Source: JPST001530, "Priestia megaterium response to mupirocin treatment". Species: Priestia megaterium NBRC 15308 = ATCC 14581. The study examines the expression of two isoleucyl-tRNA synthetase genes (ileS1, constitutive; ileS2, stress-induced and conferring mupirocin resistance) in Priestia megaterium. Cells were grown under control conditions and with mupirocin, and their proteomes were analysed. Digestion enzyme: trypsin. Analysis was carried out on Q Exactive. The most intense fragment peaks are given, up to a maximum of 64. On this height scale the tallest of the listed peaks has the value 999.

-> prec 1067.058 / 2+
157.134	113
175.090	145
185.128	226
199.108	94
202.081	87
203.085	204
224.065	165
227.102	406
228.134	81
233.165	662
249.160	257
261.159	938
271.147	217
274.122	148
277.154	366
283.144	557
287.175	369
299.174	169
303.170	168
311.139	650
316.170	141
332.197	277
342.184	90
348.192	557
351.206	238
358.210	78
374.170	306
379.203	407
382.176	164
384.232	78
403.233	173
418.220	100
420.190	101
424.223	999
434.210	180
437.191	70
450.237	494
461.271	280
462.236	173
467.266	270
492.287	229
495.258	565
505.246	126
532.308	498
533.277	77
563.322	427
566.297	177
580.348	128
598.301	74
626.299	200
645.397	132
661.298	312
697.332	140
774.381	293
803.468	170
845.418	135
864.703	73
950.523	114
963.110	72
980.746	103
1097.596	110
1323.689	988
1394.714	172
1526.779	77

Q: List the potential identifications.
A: {"IFYLAMAPEFFGTIASNLK": "98%"}

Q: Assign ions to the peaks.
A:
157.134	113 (unassigned)
175.090	145 (unassigned)
185.128	226 (unassigned)
199.108	94 (unassigned)
202.081	87 (unassigned)
203.085	204 (unassigned)
224.065	165 (unassigned)
227.102	406 (unassigned)
228.134	81 (unassigned)
233.165	662 (a2)
249.160	257 (unassigned)
261.159	938 (b2)
271.147	217 (unassigned)
274.122	148 (int. AMA)
277.154	366 (unassigned)
283.144	557 (unassigned)
287.175	369 (unassigned)
299.174	169 (unassigned)
303.170	168 (unassigned)
311.139	650 (unassigned)
316.170	141 (int. LAM)
332.197	277 (unassigned)
342.184	90 (unassigned)
348.192	557 (int. YLA)
351.206	238 (unassigned)
358.210	78 (unassigned)
374.170	306 (int. PEF)
379.203	407 (unassigned)
382.176	164 (unassigned)
384.232	78 (unassigned)
403.233	173 (unassigned)
418.220	100 (unassigned)
420.190	101 (unassigned)
424.223	999 (b3)
434.210	180 (unassigned)
437.191	70 (unassigned)
450.237	494 (unassigned)
461.271	280 (y4)
462.236	173 (unassigned)
467.266	270 (unassigned)
492.287	229 (unassigned)
495.258	565 (int. FYLA)
505.246	126 (unassigned)
532.308	498 (y5)
533.277	77 (unassigned)
563.322	427 (unassigned)
566.297	177 (unassigned)
580.348	128 (unassigned)
598.301	74 (unassigned)
626.299	200 (unassigned)
645.397	132 (y6)
661.298	312 (unassigned)
697.332	140 (unassigned)
774.381	293 (unassigned)
803.468	170 (y8)
845.418	135 (unassigned)
864.703	73 (unassigned)
950.523	114 (y9)
963.110	72 (unassigned)
980.746	103 (unassigned)
1097.596	110 (y10)
1323.689	988 (y12)
1394.714	172 (y13)
1526.779	77 (unassigned)

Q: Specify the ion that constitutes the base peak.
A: Ion: b3. m/z: 424.223. Corresponds to the first 3 residues (IFY), charge 1+.